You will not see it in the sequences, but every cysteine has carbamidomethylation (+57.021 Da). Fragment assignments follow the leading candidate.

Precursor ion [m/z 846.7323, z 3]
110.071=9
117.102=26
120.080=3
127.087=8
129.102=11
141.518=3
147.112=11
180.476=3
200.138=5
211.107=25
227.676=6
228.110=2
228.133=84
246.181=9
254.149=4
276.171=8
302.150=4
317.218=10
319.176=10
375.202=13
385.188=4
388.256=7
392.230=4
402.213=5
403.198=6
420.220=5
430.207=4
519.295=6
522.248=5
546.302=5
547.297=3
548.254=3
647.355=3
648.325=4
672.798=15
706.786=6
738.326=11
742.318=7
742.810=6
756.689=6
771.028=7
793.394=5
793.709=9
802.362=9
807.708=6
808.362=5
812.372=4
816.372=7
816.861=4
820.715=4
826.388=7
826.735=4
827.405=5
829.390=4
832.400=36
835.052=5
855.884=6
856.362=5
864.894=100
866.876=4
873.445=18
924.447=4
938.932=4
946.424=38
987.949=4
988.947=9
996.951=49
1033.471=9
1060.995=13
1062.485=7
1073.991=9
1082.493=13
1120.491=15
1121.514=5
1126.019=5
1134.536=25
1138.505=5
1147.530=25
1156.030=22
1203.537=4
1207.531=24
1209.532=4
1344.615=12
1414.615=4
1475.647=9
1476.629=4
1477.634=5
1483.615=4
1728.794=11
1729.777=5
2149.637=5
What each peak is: {"110.07": "imm H", "120.08": "imm F", "129.10": "y1-18", "147.11": "y1", "200.14": "a2", "211.11": "b2-17", "228.13": "b2", "246.18": "y2", "254.15": "int. PGV", "317.22": "y3", "319.18": "int. FK[Carbamyl]", "375.20": "b3", "385.19": "int. PGVM", "388.26": "y4", "519.30": "y5", "522.25": "int. PGVMH", "546.30": "b4", "647.36": "b5", "672.80": "y12^2+", "738.33": "y13^2+", "771.03": "y20^3+", "793.39": "b6-17", "816.37": "y15^2+", "855.88": "y16-18^2+", "864.89": "y16^2+", "873.45": "y8", "946.42": "y17^2+", "987.95": "y18-18^2+", "996.95": "y18^2+", "1033.47": "y9", "1073.99": "y19-17^2+", "1082.49": "y19^2+", "1120.49": "y10", "1138.51": "b20-17^2+", "1147.53": "y20-17^2+", "1156.03": "y20^2+", "1207.53": "y11", "1344.62": "y12", "1475.65": "y13", "1728.79": "y16"}
Best candidate: VQFK[Carbamyl]TYPGVMHSSCPQEMAAVK
Probability correct: 0.90
Mods: carbamylation on K4 | Formula: C110H172N30O33S3 | Calculated monoisotopic mass: 2537.1865 Da | Precursor error: -4.5 ppm | Share of listed intensity explained: 65% | Cleavages seen: 17 of 21 | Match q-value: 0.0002 | From protein: Acyl-protein thioesterase 2 (LYPLA2, O95372) | Location: 200-221 | Species: Homo sapiens | Neutral mass: 2537.175 Da | Order not shown by the fragments: V1-Q2, G8-V9, P15-E17

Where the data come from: Species: Homo sapiens. Sample conditions: material: colon biopsy tissue; clinical group: severe ulcerative colitis; treatment: none (no infliximab history). Digest: trypsin. Spectra were acquired by HCD fragmentation; the instrument was Orbitrap Exploris 480.